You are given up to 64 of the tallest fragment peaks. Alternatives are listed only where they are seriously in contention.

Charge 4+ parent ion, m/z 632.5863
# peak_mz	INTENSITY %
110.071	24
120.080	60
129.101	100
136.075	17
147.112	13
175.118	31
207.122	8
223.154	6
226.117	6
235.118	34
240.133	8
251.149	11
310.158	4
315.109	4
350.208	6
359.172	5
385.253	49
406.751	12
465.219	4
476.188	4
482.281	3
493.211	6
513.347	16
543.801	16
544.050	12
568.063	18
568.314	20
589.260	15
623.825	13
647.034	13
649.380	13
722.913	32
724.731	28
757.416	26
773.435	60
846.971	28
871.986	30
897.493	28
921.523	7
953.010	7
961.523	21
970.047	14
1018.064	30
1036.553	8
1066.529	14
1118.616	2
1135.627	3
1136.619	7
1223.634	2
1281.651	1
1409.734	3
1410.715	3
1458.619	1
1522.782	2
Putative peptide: GSNPHLQTFTFTRVELGEKPLR (99%)
Calculated mass: 2526.3343 Da
Precursor error: -7.2 ppm
Explained intensity: 62%
Bonds covered: 14 of 21
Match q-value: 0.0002
Order taken from the database: G1-N3, T12-E15, G17-E18, P20-L21
Marked peaks: y1 = 175.118, y3 = 385.253, y4 = 513.347, y6(2+) = 350.208, y7(2+) = 406.751, y11(2+) = 649.380, y12(2+) = 722.913, y12(3+) = 482.281, y13(2+) = 773.435, y14(2+) = 846.971, y15(2+) = 897.493, y16(2+) = 961.523, y17(2+) = 1018.064, y18(3+) = 724.731, y19(4+) = 568.063, b5 = 493.211, y16-NH3(2+) = 953.010, b5-NH3 = 476.188, a5 = 465.219, internal PH-CO = 207.122, internal HL-CO = 223.154, internal PH = 235.118, internal HL = 251.149, imm(H) = 110.071, imm(F) = 120.080, y19(4+) isotope = 568.314

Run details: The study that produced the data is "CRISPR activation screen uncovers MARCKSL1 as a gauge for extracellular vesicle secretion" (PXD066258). Organism: Homo sapiens. Proteolytic enzyme: trypsin. Fragmented using HCD.